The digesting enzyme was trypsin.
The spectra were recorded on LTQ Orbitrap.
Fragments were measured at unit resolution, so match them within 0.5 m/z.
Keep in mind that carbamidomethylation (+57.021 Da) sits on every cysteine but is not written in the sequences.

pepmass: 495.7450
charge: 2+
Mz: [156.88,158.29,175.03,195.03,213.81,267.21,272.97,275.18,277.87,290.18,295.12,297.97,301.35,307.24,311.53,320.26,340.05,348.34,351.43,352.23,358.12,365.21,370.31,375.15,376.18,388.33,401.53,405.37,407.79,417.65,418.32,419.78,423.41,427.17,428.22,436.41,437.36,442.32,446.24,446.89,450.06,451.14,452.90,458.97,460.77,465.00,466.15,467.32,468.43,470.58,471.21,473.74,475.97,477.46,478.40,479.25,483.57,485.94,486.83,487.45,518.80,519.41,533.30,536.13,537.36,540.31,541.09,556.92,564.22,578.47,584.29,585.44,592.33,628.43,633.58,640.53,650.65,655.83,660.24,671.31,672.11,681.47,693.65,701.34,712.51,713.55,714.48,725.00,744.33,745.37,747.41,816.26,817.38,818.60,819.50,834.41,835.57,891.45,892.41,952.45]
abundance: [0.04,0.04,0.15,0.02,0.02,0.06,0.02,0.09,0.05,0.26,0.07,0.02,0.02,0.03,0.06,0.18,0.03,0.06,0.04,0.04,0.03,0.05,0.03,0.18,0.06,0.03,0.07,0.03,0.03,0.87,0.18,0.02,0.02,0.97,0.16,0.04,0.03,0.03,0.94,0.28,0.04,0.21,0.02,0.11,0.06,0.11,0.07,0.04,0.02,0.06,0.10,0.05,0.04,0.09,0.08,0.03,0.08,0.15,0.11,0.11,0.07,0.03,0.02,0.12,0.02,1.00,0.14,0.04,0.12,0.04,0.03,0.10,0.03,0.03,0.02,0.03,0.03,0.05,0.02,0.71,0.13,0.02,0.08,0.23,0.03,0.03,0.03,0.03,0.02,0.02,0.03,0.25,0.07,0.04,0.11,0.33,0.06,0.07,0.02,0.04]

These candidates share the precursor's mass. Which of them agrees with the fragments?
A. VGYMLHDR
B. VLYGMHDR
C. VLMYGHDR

A = VGYMLHDR. Matched fragment ions of the b and y series: 16 for A, 10 for B and 9 for C.

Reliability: secure, 99%
What each peak is: 175.03 -> y1; 290.18 -> y2; 320.26 -> b3; 417.65 -> y6^2+; 427.17 -> y3; 428.22 -> y3 M+1; 446.24 -> y7^2+; 451.14 -> b4; 540.31 -> y4; 564.22 -> b5; 671.31 -> y5; 701.34 -> b6; 816.26 -> b7; 834.41 -> y6; 835.57 -> y6 M+1; 891.45 -> y7; 892.41 -> y7 M+1